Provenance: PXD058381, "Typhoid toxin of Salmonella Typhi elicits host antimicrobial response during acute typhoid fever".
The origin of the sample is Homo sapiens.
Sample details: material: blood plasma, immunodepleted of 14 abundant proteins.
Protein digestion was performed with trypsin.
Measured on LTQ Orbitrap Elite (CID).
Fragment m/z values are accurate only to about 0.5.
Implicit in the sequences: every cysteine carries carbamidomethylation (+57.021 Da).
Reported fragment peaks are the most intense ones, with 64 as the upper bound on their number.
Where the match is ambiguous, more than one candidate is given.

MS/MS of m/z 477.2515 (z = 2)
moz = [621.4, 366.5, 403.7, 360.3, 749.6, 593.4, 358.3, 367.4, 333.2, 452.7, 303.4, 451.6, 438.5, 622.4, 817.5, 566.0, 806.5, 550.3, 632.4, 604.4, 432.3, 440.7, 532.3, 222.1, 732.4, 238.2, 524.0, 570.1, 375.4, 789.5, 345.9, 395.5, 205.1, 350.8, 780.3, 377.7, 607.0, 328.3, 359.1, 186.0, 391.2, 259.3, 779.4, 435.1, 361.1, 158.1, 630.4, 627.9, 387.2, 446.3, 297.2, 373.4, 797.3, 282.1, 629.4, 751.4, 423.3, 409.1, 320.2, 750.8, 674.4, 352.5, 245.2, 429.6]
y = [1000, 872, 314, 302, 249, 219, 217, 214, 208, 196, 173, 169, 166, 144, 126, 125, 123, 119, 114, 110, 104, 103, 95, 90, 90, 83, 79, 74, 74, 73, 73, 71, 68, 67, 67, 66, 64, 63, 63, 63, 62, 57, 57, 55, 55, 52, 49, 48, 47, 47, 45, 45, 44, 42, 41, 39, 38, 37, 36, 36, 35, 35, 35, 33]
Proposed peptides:
- FGQFNGKR (confidence 0.99)
Modified residues: none | Formula: C43H64N14O11 | Calculated mass: 952.4879 Da | Precursor error: +0.6 ppm | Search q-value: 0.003 | Protein: Complement component C9 (C9, P02748)
Fragment annotation: 205.1 [b2+], 303.4 [y2+], 333.2 [b3+], 360.3 [y3+], 361.1 [y3+ M+1], 403.7 [y7++], 604.4 [y5-NH3+], 621.4 [y5+], 622.4 [y5+ M+1], 749.6 [y6+], 751.4 [a7+], 779.4 [b7+], 789.5 [y7-NH3+], 806.5 [y7+]